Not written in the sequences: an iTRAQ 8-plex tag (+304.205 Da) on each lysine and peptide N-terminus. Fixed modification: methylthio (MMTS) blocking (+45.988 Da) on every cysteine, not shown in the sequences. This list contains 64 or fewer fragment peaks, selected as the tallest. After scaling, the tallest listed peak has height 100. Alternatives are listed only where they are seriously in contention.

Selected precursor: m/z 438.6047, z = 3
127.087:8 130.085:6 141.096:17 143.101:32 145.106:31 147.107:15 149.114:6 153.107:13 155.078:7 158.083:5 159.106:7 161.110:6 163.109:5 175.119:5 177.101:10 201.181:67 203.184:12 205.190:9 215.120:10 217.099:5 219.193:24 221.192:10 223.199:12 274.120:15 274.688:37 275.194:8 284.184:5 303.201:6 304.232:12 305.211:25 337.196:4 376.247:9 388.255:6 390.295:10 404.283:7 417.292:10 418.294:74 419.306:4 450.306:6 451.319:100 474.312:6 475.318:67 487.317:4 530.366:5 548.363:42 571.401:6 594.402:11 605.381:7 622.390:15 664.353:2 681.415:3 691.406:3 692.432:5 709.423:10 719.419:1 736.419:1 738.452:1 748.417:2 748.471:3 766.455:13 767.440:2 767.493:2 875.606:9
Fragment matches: 274.688: y2^2+; 303.201: y3^2+; 305.211: whole tag; 390.295: a1; 418.294: b1; 451.319: y1; 475.318: b2; 548.363: y2; 594.402: a3; 605.381: y3; 622.390: b3; 691.406: b4-H2O; 692.432: y4; 709.423: b4; 748.417: b5-H2O; 766.455: b5
First choice: IGFSGPK (0.99)
Modifications: only the fixed ones
Molecular formula: C47[13C]14H100N14[15N]2O15
Error: -3.2 ppm
Matched intensity: 49%
Protein match: Neuroblast differentiation-associated protein AHNAK (AHNAK, Q09666)
Location: 4930-4936
Species: Homo sapiens
Neutral mass: 1312.792 Da
Order not fixed by the main ion series: none

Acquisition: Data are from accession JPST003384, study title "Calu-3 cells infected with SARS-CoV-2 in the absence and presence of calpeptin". The sample is from Homo sapiens. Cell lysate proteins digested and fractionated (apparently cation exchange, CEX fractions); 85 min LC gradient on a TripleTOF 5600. The sample: strain: Calu-3; material: cells. The peptides result from digestion with trypsin. Data acquired on TripleTOF 5600.